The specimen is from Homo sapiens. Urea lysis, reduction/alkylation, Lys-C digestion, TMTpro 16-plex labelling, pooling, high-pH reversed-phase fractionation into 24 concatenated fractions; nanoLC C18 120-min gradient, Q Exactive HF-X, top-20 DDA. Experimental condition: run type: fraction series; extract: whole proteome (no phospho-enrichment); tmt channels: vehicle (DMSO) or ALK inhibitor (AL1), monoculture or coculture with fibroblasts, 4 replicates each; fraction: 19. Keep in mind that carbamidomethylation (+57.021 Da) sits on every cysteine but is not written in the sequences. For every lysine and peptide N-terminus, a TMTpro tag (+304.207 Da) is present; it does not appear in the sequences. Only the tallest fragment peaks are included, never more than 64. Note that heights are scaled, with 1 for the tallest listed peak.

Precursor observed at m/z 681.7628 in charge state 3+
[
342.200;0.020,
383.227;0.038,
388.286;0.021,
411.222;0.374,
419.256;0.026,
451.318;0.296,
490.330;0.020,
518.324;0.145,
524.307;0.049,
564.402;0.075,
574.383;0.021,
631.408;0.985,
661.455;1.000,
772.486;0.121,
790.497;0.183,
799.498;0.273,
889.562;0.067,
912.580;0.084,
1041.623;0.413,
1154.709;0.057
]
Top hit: NVIPALELVEPIK, very strong
PTMs: only the fixed ones; Molecular formula: C83[13C]14H165N17[15N]4O25; Error: +1.4 ppm; Intensity explained: 98%; Protein match: Prosaposin (PSAP, P07602); Position in protein: 291-303; Species: Homo sapiens; Neutral mass: 2042.267 Da; Stretches of unproven order: P4-A5
Assignments: y1 (451.318), y2 (564.402), y3 (661.455), y4 (790.497), y5 (889.562), b1 (419.256), b2 (518.324), b3 (631.408), b5 (799.498), b6 (912.580), b7 (1041.623), b8 (1154.709), y4-H2O (772.486), a2 (490.330), internal ELV (342.200), internal PALE (411.222), internal PALEL (524.307)